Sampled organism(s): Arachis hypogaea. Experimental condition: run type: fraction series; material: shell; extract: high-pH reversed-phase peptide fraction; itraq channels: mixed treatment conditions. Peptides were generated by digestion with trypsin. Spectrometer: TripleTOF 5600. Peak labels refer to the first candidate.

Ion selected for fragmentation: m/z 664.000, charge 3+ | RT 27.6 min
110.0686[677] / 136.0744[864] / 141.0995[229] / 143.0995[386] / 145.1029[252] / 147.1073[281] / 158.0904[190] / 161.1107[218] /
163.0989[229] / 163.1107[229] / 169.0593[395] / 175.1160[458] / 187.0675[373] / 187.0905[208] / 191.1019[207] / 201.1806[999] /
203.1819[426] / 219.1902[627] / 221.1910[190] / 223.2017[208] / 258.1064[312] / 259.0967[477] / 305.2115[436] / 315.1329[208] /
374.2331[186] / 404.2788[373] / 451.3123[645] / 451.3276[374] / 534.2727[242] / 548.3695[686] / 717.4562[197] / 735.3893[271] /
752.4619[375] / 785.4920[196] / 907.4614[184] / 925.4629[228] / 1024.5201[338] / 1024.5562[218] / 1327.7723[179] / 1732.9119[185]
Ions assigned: 451.3123 y1, 548.3695 y2, 752.4619 y4, 1732.9119 y13, 258.1064 b3, 315.1329 b4, 169.0593 b2-H2O, 110.0686 Imm-H, 305.2115 whole tag
Top candidate: [Acetyl]-SGAGQAIDMEHVGFPK[iTRAQ8plex]
Certainty: 90%
PTMs: acetylation on the N-terminus and an iTRAQ 8-plex tag on K16; Calculated monoisotopic mass: 1988.9933 Da; Explained intensity: 28%; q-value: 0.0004; Residues whose order the peaks leave open: S1-A3, Q5-V12, G13-F14